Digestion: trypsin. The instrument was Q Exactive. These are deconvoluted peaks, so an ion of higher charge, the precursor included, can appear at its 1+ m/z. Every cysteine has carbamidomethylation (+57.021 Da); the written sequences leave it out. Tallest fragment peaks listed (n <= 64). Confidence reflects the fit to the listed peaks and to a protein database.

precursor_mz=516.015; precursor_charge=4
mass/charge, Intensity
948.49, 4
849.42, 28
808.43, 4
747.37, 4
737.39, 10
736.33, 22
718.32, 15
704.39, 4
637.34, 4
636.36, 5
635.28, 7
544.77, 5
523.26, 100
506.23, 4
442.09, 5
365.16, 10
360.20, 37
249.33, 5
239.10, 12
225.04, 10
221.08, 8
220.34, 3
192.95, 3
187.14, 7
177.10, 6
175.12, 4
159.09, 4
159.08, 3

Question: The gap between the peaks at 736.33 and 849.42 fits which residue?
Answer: The spacing of 113.09 matches leucine or isoleucine (L/I), whose residue mass is 113.08.

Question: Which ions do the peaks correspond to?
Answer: 175.12 y1, 360.20 y3, 523.26 y4, 636.36 y5, 737.39 y6, 808.43 y7, 506.23 b4, 635.28 b5, 736.33 b6, 849.42 b7, 948.49 b8, 718.32 b6-H2O, 544.77 b10-H2O++

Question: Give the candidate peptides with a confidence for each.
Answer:
* ERYGETLVTGFATIYGQR	very high

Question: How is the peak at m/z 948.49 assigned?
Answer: The peak at m/z 948.49 is assigned to b8, which represents the first 8 residues (ERYGETLV), charge 1+.

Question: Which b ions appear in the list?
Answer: b4, b5, b6, b7 and b8.

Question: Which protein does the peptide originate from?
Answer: Probable methylcrotonoyl-CoA carboxylase beta chain, mitochondrial (mccc-2, P34385), residues 394 to 411.